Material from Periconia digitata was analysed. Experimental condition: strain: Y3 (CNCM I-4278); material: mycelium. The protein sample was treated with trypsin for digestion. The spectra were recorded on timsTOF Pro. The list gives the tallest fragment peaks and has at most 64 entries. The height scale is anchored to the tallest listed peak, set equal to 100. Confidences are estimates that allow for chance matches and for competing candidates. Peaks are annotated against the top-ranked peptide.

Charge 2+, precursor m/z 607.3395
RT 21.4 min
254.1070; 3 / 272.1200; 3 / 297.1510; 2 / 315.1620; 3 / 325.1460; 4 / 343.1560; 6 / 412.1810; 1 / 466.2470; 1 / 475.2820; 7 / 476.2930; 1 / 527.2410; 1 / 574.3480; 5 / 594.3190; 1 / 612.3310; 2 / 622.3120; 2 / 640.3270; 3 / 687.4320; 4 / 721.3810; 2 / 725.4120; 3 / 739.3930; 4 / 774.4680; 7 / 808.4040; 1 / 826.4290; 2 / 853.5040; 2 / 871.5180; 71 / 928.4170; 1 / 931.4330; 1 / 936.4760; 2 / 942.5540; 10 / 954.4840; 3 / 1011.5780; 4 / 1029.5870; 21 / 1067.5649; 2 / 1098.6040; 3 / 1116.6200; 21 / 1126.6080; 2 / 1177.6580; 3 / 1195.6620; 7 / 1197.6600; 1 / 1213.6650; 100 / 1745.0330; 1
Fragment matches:
475.2820,y4
574.3480,y5 +V
687.4320,y6 +L
774.4680,y7 +S
871.5180,y8 +P
942.5540,y9 +A
1029.5870,y10 +S
1116.6200,y11 +S
272.1200,b3 +PSS
343.1560,b4 +A
527.2410,b6 +PS
640.3270,b7 +L
739.3930,b8 +V
826.4290,b9 +S
954.4840,b10 +Q
1067.5649,b11 +I
853.5040,y8-H2O
1011.5780,y10-H2O
1098.6040,y11-H2O
254.1070,b3-H2O
325.1460,b4-H2O
622.3120,b7-H2O
721.3810,b8-H2O
808.4040,b9-H2O
936.4760,b10-H2O
315.1620,a4
612.3310,a7
1213.6650,prec
Top hit: PSSAPSLVSQIK - 0.99
Formula: C53H92N14O18
Theoretical neutral mass: 1212.6714 Da
Intensity explained: 92%
Backbone bonds with an ion: 11 of 11
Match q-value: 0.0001
Protein match: Superoxide dismutase (PDIGIT_LOCUS9213, A0A9W4UK25)
Residues: 127-138
Species: Periconia digitata
Precursor neutral mass: 1212.664 Da